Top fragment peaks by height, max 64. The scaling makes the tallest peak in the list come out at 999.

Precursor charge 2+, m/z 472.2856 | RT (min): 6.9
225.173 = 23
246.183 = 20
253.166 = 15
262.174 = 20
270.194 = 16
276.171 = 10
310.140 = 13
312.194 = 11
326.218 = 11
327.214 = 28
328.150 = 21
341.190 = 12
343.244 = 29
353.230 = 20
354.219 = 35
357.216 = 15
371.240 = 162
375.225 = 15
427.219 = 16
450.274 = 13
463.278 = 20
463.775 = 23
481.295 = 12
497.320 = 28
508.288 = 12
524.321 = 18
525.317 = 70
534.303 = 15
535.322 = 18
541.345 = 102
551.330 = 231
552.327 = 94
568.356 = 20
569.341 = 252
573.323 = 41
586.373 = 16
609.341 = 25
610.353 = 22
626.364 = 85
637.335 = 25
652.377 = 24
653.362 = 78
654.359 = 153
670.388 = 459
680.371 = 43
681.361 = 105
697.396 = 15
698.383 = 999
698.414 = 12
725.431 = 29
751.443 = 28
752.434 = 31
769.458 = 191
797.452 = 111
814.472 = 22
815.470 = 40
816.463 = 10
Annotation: 246.18 y2, 375.23 y3, 573.32 y5, 270.19 b2, 371.24 b3, 569.34 b5, 698.38 b6, 797.45 b7, 357.22 y3-18, 253.17 b2-17, 353.23 b3-18, 551.33 b5-18, 276.17 b5-18^2+, 680.37 b6-18, 681.36 b6-17, 343.24 a3, 541.35 a5, 670.39 a6, 769.46 a7, 463.28 precursor-18^2+, 463.78 precursor-17^2+, 310.14 PTE-18 internal, 312.19 LTP internal, 328.15 PTE internal, 427.22 PTEV internal
Leading candidate: RLTPTEVK
ID confidence: 0.99
Elemental formula: C41H74N12O13; Calculated mass: 942.5498 Da; Error: +7.2 ppm; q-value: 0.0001; Organism: Homo sapiens; Neutral mass: 942.557 Da; Stretches of unproven order: R1-L2, P4-T5

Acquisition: Sample origin: Homo sapiens. Sample details: material: cerebral cortex; clinical group: chronic traumatic encephalopathy; extract: sarkosyl-insoluble fraction. Protein digestion was performed with trypsin. Instrument: timsTOF Pro.